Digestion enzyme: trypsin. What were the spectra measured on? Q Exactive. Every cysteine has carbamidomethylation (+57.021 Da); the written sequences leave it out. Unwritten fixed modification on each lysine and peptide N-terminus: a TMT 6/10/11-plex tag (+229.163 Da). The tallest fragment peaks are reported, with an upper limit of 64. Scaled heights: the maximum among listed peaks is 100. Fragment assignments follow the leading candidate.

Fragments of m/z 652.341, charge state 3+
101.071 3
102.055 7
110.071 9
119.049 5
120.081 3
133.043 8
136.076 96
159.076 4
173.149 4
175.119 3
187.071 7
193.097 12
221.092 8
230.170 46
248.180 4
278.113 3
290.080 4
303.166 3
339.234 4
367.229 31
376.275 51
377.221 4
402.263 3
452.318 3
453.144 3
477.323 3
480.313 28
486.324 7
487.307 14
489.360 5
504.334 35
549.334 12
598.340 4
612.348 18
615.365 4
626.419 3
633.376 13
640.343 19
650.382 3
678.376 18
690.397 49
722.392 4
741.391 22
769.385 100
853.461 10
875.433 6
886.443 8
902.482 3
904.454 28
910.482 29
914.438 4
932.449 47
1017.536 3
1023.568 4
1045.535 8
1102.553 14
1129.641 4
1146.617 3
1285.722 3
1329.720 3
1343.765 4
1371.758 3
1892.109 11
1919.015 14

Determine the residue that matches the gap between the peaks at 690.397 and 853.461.
The gap comes to 163.064. The residue that fits is tyrosine (Y), residue mass 163.063.

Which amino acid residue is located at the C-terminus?
That is lysine (K).

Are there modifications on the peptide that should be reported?
No.

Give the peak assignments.
376.28: y1 +K | 504.33: y2 +Q | 633.38: y3 +E | 690.40: y4 +G | 853.46: y5 +Y | 910.48: y6 +G | 1023.57: y7 +L | 367.23: b1 +H | 480.31: b2 +L | 640.34: b3 +C | 769.39: b4 +E | 932.45: b5 +Y | 1045.54: b6 +L | 1102.55: b7 +G | 486.32: y2-H2O | 487.31: y2-NH3 | 615.37: y3-H2O | 914.44: b5-H2O | 339.23: a1 | 452.32: a2 | 612.35: a3 | 741.39: a4 | 904.45: a5 | 1017.54: a6 | 159.08: int(GE-CO) | 187.07: int(GE) | 193.10: int(GY-CO) | 221.09: int(GY) | 278.11: int(GYG) | 290.08: int(CE) | 453.14: int(CEY) | 101.07: Q immonium | 102.06: E immonium | 110.07: H immonium | 133.04: C(cam) immonium | 136.08: Y immonium | 230.17: intact tag

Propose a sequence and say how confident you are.
#1 HLCEYLGYGEQK, near certain, 99%

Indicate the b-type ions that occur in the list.
b1, b2, b3, b4, b5, b6 and b7.